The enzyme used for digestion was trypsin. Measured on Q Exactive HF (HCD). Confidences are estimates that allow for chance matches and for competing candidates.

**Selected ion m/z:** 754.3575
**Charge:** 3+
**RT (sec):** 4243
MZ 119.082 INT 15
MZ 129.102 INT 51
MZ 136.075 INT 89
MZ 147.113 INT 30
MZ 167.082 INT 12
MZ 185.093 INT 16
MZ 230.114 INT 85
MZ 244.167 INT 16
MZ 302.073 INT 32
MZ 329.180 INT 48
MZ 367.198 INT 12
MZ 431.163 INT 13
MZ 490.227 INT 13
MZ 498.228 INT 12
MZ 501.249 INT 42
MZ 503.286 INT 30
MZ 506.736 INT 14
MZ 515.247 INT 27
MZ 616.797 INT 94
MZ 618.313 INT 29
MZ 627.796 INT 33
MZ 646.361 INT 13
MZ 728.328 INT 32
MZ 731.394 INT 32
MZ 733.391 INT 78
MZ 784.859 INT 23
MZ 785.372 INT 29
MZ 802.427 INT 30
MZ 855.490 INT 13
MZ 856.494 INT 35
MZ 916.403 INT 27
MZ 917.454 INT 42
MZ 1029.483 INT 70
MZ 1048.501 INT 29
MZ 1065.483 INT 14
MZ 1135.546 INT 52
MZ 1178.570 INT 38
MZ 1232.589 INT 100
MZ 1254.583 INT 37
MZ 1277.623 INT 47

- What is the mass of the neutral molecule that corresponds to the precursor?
  The calculation (m/z − 1.00728) × 3 returns 2260.051 Da.

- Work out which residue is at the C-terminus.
  Lysine, K.

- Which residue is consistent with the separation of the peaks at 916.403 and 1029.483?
  gap=113.080; residue=leucine or isoleucine (L/I); residue mass=113.084

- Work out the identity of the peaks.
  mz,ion
147.113,y1
503.286,y4
618.313,y5
731.394,y6
802.427,y7
917.454,y8
1048.501,y9
1135.546,y10
1232.589,y11
616.797,y11^2
916.403,b8
1029.483,b9
515.247,b9^2
129.102,y1-18
506.736,b9-17^2
167.082,PS-18 internal
185.093,PS internal
431.163,PSMD internal

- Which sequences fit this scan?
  {"DKGKEEDNLPSMDALDINEK": "99%"}

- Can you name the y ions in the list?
  y1, y4, y5, y6, y7, y8, y9, y10 and y11.

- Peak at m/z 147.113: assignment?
  m/z 147.113 is labelled y1, which refers to the last residue (K), charge 1+.